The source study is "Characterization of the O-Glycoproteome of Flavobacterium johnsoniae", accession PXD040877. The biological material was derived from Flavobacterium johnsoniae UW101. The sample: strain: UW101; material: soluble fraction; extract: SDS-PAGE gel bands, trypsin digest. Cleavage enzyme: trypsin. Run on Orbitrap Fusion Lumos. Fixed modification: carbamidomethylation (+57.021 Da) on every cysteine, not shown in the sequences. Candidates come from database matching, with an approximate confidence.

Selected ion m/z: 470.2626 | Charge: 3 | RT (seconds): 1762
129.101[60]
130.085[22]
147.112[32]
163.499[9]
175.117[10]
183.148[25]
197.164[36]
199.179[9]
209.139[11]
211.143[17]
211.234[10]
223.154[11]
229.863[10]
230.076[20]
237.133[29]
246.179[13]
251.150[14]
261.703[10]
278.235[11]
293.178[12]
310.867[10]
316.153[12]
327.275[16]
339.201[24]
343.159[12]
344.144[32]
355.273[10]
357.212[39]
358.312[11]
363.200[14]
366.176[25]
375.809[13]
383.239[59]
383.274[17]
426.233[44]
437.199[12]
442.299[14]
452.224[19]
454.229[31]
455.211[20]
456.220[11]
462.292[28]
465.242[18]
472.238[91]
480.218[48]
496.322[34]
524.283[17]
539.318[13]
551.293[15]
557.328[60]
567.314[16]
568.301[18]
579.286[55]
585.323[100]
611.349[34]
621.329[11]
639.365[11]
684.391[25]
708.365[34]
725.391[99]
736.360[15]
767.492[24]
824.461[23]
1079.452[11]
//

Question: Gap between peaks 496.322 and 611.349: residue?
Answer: The gap equals 115.027 and corresponds to aspartate (D), which has a residue mass of 115.027.

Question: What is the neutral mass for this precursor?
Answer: Applying (m/z − 1.00728) × 3 yields 1407.766 Da.

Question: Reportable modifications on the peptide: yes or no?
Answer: Nope.

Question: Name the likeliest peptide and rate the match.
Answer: KIDDLVNDIHVK
Conf.: very high

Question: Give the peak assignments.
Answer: y1-H2O = 129.101, y1-NH3 = 130.085, y1 = 147.112, HV-CO internal = 209.139, IH-CO internal = 223.154, ND internal = 230.076, HV internal = 237.133, y2 = 246.179, IH internal = 251.150, b3-H2O = 339.201, NDI internal = 343.159, IDD internal = 344.144, b3 = 357.212, y6 2+ = 363.200, DIH internal = 366.176, y3 = 383.239, b4-H2O = 454.229, b4-NH3 = 455.211, DIHV internal = 465.242, b4 = 472.238, NDIH internal = 480.218, y4 = 496.322, a5 = 557.328, b5-H2O = 567.314, b5-NH3 = 568.301, b5 = 585.323, y5 = 611.349, b6 = 684.391, y6-NH3 = 708.365, y6 = 725.391, y7 = 824.461

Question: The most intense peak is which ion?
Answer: m/z 585.323, ion b5, the first 5 residues (KIDDL), charge 1+.

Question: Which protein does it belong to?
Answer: Methyl-accepting chemotaxis protein (Fjoh_2937, A5FFQ6), residues 267 to 278.